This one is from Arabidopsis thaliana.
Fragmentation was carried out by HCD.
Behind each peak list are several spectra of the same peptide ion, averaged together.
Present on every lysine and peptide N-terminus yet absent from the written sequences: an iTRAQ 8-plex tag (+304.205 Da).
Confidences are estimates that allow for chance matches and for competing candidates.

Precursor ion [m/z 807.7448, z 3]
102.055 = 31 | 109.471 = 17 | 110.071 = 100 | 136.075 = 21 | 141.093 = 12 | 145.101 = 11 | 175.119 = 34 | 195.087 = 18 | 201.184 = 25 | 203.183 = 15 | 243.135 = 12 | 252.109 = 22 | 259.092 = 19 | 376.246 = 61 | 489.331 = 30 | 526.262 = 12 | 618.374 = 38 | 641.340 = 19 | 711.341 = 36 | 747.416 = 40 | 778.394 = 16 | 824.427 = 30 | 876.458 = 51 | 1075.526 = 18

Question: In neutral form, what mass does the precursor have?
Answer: Computed: 2420.213 Da. Method: (m/z − 1.00728) × 3.

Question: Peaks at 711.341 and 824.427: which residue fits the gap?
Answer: Observed 113.086, residue mass 113.084, matched to leucine or isoleucine (L/I).

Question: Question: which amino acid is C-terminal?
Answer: Arginine, R.

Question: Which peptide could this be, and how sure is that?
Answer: ALEEEIEDIGGHLNAYTSR - 0.99

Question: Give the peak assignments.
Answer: 110.071 is H immonium; 376.246 is b1; 876.458 is b5; 747.416 is b4; 618.374 is b3; 711.341 is y6; 175.119 is y1; 102.055 is E immonium; 824.427 is y7; 489.331 is b2; 252.109 is int GGH; 136.075 is Y immonium; 259.092 is int EE; 1075.526 is y10; 195.087 is int GH; 526.262 is y4; 243.135 is int LE